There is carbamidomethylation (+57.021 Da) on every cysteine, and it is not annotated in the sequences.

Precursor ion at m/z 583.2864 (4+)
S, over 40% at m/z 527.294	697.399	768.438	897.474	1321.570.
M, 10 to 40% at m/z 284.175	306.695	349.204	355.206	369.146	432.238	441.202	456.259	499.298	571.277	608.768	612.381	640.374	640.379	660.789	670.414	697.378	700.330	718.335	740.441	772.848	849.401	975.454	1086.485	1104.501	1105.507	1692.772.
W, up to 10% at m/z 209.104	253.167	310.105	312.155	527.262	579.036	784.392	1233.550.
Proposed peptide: LREAGLGAELSEEQFEDTAHK (very strong)
Mods: none
Molecular formula: C99H156N28O37
Error: -0.9 ppm
Protein match: Arginine--tRNA ligase (argS, B8H4W0)
Protein's organism: Caulobacter vibrioides
Neutral mass: 2329.116 Da
Fragment matches: 284.175 y2 +HK, 355.206 y3 +A, 456.259 y4 +T, 571.277 y5 +D, 700.330 y6 +E, 975.454 y8 +QF, 1104.501 y9 +E, 1233.550 y10 +E, 660.789 y11^2 +S, 527.294 b5, 640.379 b6 +L, 697.399 b7 +G, 349.204 b7^2, 768.438 b8 +A, 897.474 b9 +E, 1086.485 y9-18, 608.768 y10-17^2, 772.848 y13-18^2, 253.167 b2-17, 499.298 a5, 612.381 a6, 740.441 a8, 579.036 p-17^4, 209.104 AH internal, 1105.507 y9+i

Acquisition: The specimen is from Caulobacter vibrioides NA1000. Conditions of this sample: strain: NA1000; material: whole cells. Proteins were subjected to digestion with trypsin. Spectra from timsTOF Pro.